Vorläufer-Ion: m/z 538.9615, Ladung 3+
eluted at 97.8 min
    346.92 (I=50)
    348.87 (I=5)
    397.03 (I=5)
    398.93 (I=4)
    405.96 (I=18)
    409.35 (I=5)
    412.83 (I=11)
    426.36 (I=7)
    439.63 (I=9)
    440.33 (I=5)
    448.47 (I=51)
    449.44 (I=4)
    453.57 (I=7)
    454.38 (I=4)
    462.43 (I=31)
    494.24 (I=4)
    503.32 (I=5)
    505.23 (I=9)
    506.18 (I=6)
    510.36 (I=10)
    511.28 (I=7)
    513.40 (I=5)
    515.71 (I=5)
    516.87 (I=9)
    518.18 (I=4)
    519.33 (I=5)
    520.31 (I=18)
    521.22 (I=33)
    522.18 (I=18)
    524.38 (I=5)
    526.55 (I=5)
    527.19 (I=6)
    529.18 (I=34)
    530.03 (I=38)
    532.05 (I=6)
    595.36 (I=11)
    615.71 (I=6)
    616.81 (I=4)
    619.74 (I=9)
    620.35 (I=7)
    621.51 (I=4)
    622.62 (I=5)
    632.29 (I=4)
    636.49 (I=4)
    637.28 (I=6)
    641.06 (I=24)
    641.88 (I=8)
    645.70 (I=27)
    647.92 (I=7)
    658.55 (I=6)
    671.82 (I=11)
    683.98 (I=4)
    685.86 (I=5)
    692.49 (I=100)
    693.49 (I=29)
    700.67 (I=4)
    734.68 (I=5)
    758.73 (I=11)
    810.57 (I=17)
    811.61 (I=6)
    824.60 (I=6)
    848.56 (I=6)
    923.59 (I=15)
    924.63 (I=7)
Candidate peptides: {"VC(pam)AHITNIPFSITK": "60%"}
Precursor neutral mass: 1613.863 Da
Identified fragments: 692.49 -> y6, 448.47 -> y4, 346.92 -> y6^2+, 462.43 -> b8^2+, 693.49 -> y6 iso1, 405.96 -> b7^2+, 810.57 -> b7, 923.59 -> b8, 671.82 -> y12^2+, 758.73 -> y13^2+, 595.36 -> b5 or y5, 924.63 -> b8 iso1, 811.61 -> b7 iso1, 449.44 -> y4 iso1

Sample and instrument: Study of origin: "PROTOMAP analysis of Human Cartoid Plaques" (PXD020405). Sampled organism(s): Homo sapiens. Recorded for this sample: material: carotid atherosclerotic plaque tissue; clinical group: carotid atherosclerosis; method: SDS-PAGE in-gel tryptic digest, label-free LC-MS/MS; fraction: gel band 5. The peptides come from proteins digested with trypsin. Fragmentation = CID. The fragment scans are low resolution (about ±0.5 m/z).